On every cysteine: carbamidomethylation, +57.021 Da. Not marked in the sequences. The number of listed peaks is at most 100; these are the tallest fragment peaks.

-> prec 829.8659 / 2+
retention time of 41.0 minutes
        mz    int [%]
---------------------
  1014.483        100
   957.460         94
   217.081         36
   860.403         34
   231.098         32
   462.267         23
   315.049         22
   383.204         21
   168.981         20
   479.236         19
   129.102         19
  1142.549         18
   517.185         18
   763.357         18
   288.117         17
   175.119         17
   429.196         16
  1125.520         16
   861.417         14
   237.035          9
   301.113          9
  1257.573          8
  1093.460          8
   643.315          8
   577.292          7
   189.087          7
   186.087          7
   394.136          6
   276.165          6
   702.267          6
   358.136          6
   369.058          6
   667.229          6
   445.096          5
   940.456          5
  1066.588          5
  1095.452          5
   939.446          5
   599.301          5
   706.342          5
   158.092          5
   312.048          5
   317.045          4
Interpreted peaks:
175.119 → y1 +R
276.165 → y2 +T
462.267 → y4 +SV
577.292 → y5 +D
706.342 → y6 +E
763.357 → y7 +G
860.403 → y8 +P
957.460 → y9 +P
479.236 → y9^2
1014.483 → y10 +G
1142.549 → y11 +Q
1257.573 → y12 +D
217.081 → b2 +SE
288.117 → b3 +A
517.185 → b5 +ND
702.267 → b7 +QG
158.092 → y1-NH3
939.446 → y9-H2O
1125.520 → y11-NH3
189.087 → a2
186.087 → AN internal
301.113 → AND internal
358.136 → NDQ internal
940.456 → y9-H2O+i
Call: SEANDQGPPGEDSVTR
Probability correct: 0.99
Mods: none; Formula: C65H103N21O30; Theoretical neutral mass: 1657.7180 Da; Precursor mass error: -0.4 ppm; Bonds covered: 13 of 15; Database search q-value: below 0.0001; Precursor neutral mass: 1657.717 Da; Order not fixed by the main ion series: S1-E2, S13-V14

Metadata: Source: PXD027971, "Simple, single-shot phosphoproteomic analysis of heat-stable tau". Species listed for the study: Macaca mulatta and Rattus norvegicus. Experimental condition: material: dorsolateral prefrontal cortex; time: 25.3 years of age; age group: aged; extract: heat-stable fraction, total lysate (unenriched). Enzymatic digestion was performed using trypsin. Acquisition was done on Q Exactive.